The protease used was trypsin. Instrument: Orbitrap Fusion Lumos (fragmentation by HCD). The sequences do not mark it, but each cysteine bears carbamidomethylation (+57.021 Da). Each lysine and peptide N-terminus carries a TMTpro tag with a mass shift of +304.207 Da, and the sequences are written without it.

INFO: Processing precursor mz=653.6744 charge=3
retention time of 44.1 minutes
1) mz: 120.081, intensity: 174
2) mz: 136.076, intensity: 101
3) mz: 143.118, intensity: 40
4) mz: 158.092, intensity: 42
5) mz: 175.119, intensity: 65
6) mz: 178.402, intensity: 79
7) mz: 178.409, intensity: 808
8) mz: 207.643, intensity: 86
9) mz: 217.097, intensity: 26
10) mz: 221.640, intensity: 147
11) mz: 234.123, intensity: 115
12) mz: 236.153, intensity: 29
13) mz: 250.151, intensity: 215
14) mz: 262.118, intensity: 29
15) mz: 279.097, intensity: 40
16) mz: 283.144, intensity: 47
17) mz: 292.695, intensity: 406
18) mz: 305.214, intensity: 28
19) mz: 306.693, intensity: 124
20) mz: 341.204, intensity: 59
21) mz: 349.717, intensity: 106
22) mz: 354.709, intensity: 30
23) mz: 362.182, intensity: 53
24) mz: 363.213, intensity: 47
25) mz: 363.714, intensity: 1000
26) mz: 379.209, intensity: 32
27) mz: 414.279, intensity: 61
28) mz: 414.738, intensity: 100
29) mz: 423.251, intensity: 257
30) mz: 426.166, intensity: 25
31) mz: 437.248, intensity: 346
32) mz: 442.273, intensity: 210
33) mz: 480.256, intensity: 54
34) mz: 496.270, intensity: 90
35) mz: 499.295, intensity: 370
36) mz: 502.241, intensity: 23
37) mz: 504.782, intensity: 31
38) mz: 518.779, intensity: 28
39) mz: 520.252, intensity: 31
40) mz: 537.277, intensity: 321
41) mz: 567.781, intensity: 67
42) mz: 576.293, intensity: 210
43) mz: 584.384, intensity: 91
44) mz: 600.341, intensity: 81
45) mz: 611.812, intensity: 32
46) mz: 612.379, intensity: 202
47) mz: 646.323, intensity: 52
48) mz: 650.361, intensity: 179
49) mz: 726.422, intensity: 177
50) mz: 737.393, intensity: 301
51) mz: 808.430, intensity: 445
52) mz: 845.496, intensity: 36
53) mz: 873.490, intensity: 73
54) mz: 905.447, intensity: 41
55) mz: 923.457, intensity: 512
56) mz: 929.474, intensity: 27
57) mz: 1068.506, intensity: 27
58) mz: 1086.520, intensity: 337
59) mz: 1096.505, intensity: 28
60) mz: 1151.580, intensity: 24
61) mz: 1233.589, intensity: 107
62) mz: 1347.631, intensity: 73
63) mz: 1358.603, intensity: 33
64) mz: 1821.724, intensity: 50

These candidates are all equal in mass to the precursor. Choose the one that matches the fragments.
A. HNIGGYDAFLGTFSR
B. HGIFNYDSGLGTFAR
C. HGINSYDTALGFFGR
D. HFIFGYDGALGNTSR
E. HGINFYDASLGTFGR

Option E. How many b and y ions does each candidate match? 6 for A, 16 for B, 12 for C, 3 for D and 25 for E.

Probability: 0.99
Peak annotations:
- imm(F), 120.081
- imm(Y), 136.076
- y1-NH3+, 158.092
- y1+, 175.119
- b1++, 221.640
- internal NF-CO, 234.123
- b2++, 250.151
- internal NF, 262.118
- internal YD, 279.097
- whole tag, 305.214
- b3++, 306.693
- b4-H2O++, 354.709
- y3-NH3+, 362.182
- b4++, 363.714
- y3+, 379.209
- a1+, 414.279
- internal FYD, 426.166
- b5++, 437.248
- b1+, 442.273
- y4+, 480.256
- b2+, 499.295
- b6++, 518.779
- y5-NH3+, 520.252
- y5+, 537.277
- b7-NH3++, 567.781
- b7++, 576.293
- a3+, 584.384
- b8++, 611.812
- b3+, 612.379
- b9-H2O++, 646.323
- y6+, 650.361
- b4+, 726.422
- y7+, 737.393
- y8+, 808.430
- a5+, 845.496
- b5+, 873.490
- y9-H2O+, 905.447
- y9+, 923.457
- y10-H2O+, 1068.506
- y10+, 1086.520
- b7+, 1151.580
- y11+, 1233.589
- y12+, 1347.631